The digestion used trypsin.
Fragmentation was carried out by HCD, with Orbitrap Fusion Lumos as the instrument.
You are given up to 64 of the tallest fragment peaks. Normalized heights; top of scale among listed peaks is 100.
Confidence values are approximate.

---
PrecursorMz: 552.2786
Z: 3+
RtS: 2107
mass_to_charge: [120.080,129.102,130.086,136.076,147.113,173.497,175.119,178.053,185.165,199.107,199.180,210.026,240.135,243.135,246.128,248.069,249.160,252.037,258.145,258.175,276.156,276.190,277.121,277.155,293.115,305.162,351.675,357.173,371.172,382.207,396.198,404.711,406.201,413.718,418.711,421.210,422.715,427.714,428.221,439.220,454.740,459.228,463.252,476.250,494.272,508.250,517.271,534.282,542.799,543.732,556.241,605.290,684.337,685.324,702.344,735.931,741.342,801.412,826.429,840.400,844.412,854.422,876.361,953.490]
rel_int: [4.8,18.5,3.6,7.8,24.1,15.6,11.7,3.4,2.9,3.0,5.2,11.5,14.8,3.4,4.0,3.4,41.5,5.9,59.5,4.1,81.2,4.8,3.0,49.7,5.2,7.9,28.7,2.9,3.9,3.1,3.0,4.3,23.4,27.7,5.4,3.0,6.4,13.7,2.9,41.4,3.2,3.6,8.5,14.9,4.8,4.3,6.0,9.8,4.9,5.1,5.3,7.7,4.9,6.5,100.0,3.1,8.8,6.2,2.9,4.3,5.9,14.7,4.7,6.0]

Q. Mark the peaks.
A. [(147.113, "y1"), (476.250, "y4"), (605.290, "y5"), (702.344, "y6"), (351.675, "y6++"), (801.412, "y7"), (494.272, "b4"), (741.342, "b6"), (371.172, "b6++"), (854.422, "b7"), (427.714, "b7++"), (953.490, "b8"), (129.102, "y1-H2O"), (130.086, "y1-NH3"), (258.145, "y2-NH3"), (684.337, "y6-H2O"), (418.711, "b7-H2O++"), (826.429, "a7"), (556.241, "int. PESNQ")]

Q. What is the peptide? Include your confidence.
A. HKEVSC(cam)LVPESNQK (confidence 0.99)

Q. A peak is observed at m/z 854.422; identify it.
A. The peak at m/z 854.422 belongs to b7, i.e. the first 7 residues (HKEVSCL), charge 1+.